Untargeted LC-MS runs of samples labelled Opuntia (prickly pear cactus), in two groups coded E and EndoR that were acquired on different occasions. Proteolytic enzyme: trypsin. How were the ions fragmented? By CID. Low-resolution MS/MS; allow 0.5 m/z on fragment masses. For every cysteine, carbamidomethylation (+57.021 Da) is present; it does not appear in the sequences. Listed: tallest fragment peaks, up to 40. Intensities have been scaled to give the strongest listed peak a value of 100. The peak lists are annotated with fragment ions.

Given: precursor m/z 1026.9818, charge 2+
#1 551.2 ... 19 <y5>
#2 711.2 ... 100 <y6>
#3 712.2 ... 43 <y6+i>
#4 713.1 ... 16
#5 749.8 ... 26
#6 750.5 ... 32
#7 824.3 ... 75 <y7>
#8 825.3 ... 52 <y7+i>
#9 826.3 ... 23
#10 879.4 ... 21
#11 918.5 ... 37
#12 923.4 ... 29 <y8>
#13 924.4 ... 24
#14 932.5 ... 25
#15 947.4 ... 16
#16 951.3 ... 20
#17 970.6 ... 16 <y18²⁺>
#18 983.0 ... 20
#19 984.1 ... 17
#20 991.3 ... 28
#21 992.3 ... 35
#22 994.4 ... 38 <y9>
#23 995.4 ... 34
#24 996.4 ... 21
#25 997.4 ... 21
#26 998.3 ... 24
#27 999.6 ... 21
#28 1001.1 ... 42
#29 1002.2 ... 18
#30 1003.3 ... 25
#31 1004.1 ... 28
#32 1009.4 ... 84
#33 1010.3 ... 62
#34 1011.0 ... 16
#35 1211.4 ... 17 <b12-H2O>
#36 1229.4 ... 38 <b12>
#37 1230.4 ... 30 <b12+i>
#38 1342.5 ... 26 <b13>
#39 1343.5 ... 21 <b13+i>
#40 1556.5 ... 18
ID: LAEAIDDDSEAVICATGFR - 90%
PTMs: only the fixed ones
Theoretical neutral mass: 2051.9470 Da
Cleavages seen: 6 of 18
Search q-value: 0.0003